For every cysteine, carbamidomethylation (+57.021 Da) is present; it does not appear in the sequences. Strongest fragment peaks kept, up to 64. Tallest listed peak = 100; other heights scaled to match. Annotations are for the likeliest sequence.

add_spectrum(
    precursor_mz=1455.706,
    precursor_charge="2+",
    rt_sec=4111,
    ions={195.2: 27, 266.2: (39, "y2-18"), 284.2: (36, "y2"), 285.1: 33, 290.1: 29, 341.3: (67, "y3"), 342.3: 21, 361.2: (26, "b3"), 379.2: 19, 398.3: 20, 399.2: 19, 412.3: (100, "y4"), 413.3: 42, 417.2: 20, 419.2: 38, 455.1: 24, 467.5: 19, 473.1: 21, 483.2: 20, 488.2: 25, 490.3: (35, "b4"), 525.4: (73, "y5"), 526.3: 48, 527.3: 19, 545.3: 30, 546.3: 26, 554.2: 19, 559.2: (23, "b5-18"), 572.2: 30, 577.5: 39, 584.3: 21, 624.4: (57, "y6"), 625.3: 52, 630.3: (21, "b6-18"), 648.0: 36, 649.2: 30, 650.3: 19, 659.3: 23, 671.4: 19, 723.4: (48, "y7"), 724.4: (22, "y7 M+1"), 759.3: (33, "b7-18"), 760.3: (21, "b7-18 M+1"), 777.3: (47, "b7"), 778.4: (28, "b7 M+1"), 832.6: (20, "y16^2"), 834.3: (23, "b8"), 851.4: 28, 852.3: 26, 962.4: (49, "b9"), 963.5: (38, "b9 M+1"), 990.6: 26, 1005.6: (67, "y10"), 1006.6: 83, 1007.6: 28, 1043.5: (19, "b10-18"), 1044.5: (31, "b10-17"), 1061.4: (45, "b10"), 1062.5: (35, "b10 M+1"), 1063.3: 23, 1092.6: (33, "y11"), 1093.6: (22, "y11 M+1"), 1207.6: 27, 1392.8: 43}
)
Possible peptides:
1) ACEESAEGQVVSPVNFNSPGQVVIAGHK (99%)
Cleavages seen: 15 of 27
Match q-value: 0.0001
Residues the ladder does not order: A1-E3, S5-E7, V11-S12, P13-N17, P19-Q21, H27-K28

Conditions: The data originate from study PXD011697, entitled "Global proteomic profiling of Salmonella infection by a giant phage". Taxonomy: Salmonella phage SPN3US. Conditions of this sample: material: cells; medium: M9CA medium with glucose. Digest: trypsin. The instrument in this experiment was Orbitrap Fusion Lumos. MS2 resolution: low (0.5 m/z tolerance).